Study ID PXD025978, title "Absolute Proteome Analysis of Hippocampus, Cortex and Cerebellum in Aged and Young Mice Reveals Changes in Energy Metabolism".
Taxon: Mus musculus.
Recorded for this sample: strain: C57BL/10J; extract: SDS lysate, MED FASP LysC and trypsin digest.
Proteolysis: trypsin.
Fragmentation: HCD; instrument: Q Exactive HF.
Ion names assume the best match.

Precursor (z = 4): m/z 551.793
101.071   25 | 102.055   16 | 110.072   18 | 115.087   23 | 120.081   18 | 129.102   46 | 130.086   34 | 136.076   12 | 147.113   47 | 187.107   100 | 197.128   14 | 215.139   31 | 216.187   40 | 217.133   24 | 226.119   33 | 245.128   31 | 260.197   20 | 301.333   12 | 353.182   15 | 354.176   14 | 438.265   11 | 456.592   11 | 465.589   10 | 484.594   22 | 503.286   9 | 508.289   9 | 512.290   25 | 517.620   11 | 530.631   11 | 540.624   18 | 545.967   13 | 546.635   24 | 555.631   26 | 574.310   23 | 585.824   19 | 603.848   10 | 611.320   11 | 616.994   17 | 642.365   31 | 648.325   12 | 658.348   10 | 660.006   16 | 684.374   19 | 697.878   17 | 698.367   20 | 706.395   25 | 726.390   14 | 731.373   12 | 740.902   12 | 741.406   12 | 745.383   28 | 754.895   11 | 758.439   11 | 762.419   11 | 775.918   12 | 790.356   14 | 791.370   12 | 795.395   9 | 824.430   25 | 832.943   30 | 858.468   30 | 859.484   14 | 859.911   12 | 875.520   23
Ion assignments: y_2 at 187.107; b_8 at 875.520; b_8++ at 438.265; b_11++ at 603.848; b_13++ at 726.390; b_13+++ at 484.594; b_14++ at 775.918; b_14+++ at 517.620; b_15++ at 832.943; b_15+++ at 555.631; b_15-NH3++ at 824.430; a_1 at 101.071; internal PQQ at 354.176; imm. H at 110.072
Candidate sequences:
#1 QRIGLLGHPPHMNVNPQQPA	90%
Chemical formula: C96H154N32O26S
Theoretical neutral mass: 2203.1433 Da
Explained intensity: 26%
Cleavages seen: 6 of 19
Protein match: Inositol 1,4,5-trisphosphate-gated calcium channel ITPR1 (Itpr1, P11881)
Taxon: Mus musculus
Precursor neutral mass: 2203.143 Da